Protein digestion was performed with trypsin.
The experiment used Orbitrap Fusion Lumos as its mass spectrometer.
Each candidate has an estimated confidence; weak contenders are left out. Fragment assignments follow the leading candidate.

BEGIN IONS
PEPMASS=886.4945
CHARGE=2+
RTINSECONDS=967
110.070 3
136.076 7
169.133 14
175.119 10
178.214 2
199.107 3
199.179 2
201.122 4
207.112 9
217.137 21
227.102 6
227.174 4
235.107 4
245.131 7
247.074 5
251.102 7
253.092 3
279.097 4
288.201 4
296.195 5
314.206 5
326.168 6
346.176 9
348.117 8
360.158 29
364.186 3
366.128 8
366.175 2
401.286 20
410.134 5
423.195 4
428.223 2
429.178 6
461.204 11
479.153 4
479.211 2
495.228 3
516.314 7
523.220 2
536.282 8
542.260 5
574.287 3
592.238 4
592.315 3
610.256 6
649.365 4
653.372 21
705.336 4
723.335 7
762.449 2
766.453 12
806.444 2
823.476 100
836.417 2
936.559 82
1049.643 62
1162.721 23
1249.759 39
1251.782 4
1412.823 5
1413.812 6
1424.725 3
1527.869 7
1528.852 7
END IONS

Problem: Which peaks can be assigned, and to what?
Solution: 823.48 [y7]; 936.56 [y8]; 1049.64 [y9]; 1249.76 [y11]; 360.16 [b3]; 1162.72 [y10]; 217.14 [a2]; 653.37 [y5]; 401.29 [y3]; 766.45 [y6]; 175.12 [y1]; 346.18 [internal YSL-H2O]; 348.12 [internal DYS-H2O]; 366.13 [internal DYS]; 245.13 [b2]; 516.31 [y4]; 136.08 [imm. Y]; 723.34 [b6]; 251.10 [internal YS]; 610.26 [b5]; 1412.82 [y12]; 410.13 [internal MDY]; 296.20 [internal SLL-H2O]; 247.07 [internal MD]; 314.21 [internal SLL]; 592.24 [b5-H2O]; 227.17 [internal LL]; 279.10 [internal DY]; 423.20 [internal GIHD]; 201.12 [internal SL]; 288.20 [y2]; 253.09 [internal HD]; 110.07 [imm. H]; 364.19 [internal YSL]; 495.23 [a4]; 806.44 [y7-NH3]; 366.18 [internal IHD]; 836.42 [b7]; 479.21 [internal DYSL]; 199.18 [internal LL-CO]; 523.22 [b4]

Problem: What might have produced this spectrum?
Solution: IMDYSLLLGIHDIIR 99%

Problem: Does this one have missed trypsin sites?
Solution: No missed sites.

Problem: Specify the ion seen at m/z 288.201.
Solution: Ion: y2. m/z: 288.201. Corresponds to the last 2 residues (IR), charge 1+.

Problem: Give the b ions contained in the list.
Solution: b2, b3, b4, b5, b6 and b7.

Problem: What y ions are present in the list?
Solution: y1, y2, y3, y4, y5, y6, y7, y8, y9, y10, y11 and y12.